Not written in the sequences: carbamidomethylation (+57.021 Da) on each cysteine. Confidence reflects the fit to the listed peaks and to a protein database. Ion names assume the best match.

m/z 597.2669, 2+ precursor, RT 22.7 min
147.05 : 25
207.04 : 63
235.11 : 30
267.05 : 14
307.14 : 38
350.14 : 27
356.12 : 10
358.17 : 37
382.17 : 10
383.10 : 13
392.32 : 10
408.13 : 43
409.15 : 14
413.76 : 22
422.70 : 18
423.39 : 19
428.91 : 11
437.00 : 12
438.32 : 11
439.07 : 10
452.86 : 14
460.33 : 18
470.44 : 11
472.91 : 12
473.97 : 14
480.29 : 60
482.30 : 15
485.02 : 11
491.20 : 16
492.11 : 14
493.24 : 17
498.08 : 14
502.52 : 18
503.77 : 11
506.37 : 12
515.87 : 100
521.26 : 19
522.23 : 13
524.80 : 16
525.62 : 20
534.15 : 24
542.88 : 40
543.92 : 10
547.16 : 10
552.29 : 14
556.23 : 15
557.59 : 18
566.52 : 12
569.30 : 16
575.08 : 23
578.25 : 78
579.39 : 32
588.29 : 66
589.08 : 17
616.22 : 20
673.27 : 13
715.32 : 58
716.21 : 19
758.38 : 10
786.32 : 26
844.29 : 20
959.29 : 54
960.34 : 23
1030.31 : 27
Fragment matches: y1 +K at 147.05, y2 +C at 307.14, y3 +T at 408.13, y4 +I at 521.26, y5 +G at 578.25, y6 +H at 715.32, y6++ at 358.17, y7 +E at 844.29, y7++ at 422.70, y8 +D at 959.29, y8++ at 480.29, y9++ +A at 515.87, b2 +YA at 235.11, b3 +D at 350.14, b5 +EH at 616.22, b6 +G at 673.27, b7 +I at 786.32, a2 at 207.04, y9 or b9-NH3 at 1030.31, prec-H2O++ at 588.29, y3 M+1 at 409.15, y5 M+1 at 579.39, y6 M+1 at 716.21, y8 M+1 at 960.34
Suggested sequence: YADEHGITCK
Conf.: 99%
Modifications: only the fixed ones
Calculated monoisotopic mass: 1192.5183 Da
Error: +0.8 ppm
Matched intensity: 60%
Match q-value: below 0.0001
Taxon: Filifactor alocis
Observed mass: 1192.519 Da
Order taken from the database: none

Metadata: Source species: Filifactor alocis. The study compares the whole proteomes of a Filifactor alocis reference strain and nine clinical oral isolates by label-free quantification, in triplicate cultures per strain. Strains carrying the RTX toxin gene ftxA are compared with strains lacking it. Conditions of this sample: material: cells; medium: fastidious anaerobe agar; time: 3 days; extract: tryptic digest (PreOmics iST). Proteolytic enzyme: trypsin. Mass spectrometer: Orbitrap Fusion. Fragmentation method: HCD. Low-resolution MS/MS; allow 0.5 m/z on fragment masses.